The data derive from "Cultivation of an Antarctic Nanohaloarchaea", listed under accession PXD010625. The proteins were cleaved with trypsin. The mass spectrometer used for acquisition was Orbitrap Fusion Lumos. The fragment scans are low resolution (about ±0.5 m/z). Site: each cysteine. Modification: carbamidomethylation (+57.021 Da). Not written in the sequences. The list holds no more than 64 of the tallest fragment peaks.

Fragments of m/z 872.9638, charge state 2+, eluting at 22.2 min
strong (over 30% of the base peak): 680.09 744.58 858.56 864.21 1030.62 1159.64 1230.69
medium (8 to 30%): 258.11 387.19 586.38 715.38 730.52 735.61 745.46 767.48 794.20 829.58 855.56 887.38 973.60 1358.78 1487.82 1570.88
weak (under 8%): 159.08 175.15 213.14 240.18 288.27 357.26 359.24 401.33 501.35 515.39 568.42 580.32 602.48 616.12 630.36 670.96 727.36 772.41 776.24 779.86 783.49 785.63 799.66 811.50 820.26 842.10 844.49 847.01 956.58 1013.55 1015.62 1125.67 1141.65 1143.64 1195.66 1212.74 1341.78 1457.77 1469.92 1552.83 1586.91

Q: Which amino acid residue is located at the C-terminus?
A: Arginine (R).

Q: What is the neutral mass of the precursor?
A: 1743.913 Da, calculated as (m/z − 1.00728) × 2.

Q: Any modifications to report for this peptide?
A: No reportable modification.

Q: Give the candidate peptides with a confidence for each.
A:
  SAVEKAEGDKQSNIIR - 99%

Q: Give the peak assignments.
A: 159.08 b2, 175.15 y1, 240.18 b3-18, 258.11 b3, 288.27 y2, 359.24 a4, 387.19 b4, 401.33 y3, 568.42 b6-18, 580.32 y10^2+, 586.38 b6, 602.48 y5, 670.96 y12-18^2+, 680.09 y12^2+, 715.38 b7, 730.52 y6, 735.61 y13-18^2+, 744.58 y13^2+, 772.41 b8, 794.20 y14^2+, 829.58 y15^2+, 858.56 y7, 864.21 prec-18^2+, 887.38 b9, 956.58 y8-17, 973.60 y8, 1013.55 y9-17, 1015.62 b10, 1030.62 y9, 1125.67 b11-18, 1141.65 y10-18, 1143.64 b11, 1159.64 y10, 1230.69 y11, 1341.78 y12-17, 1358.78 y12, 1457.77 b14, 1469.92 y13-18, 1487.82 y13, 1552.83 b15-18, 1570.88 b15, 1586.91 y14

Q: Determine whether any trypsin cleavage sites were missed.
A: Yes, 2; the enzyme did not cut after K5 and K10.

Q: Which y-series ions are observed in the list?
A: y1, y2, y3, y5, y6, y7, y8, y9, y10, y11, y12, y13, y14 and y15.

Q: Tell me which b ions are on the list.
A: b2, b3, b4, b6, b7, b8, b9, b10, b11, b14 and b15.

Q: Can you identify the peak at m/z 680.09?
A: The peak at m/z 680.09 is the ion y12^2+, which here means the last 12 residues (KAEGDKQSNIIR), charge 2+.